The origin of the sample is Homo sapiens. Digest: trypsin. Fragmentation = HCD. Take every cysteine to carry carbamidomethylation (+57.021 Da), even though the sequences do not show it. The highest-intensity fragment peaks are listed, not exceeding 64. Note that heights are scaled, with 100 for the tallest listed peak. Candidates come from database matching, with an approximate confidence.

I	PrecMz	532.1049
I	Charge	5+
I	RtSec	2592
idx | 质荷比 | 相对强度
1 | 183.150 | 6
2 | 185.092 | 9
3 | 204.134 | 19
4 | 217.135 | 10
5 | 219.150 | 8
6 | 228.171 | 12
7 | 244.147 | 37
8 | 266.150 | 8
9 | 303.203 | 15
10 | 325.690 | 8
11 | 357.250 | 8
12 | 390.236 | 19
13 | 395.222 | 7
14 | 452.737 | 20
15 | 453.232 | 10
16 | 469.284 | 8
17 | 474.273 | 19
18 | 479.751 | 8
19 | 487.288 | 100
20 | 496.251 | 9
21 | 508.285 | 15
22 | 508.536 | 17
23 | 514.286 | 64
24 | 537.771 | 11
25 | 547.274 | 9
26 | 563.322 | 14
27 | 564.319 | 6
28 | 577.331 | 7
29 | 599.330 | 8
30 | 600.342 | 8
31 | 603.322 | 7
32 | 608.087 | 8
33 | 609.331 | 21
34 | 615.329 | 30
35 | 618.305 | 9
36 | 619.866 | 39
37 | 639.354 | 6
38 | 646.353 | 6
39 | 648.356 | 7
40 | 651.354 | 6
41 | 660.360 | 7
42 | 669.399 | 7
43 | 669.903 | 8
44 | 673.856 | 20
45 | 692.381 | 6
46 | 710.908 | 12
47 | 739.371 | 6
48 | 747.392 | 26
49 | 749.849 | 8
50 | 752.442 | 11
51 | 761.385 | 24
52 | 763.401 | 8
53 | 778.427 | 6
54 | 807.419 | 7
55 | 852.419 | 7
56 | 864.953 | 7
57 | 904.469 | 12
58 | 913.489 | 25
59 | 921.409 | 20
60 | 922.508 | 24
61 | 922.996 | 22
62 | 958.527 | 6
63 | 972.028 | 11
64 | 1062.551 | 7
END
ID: VKPPVRNPQN(deam)STVLARGPASVPSVGK
Reliability: 35%
Competing matches: VKPPVRN(deam)PQNSTVLARGPASVPSVGK [35%]; VKPPVRNPQ(deam)NSTVLARGPASVPSVGK [15%]
The peaks do not settle the modification site.
Observed mass: 2655.488 Da
Peak labels (top candidate): y5 487.288, y13++ 619.866, y5++ 244.147, y4 390.236, y2 204.134, y3 303.203, y12++ 563.322, b2 228.171, y14++ isotope 669.903, b12++ 660.360, y14++ 669.399, b12-H2O++ 651.354, int. PVRNPQ 692.381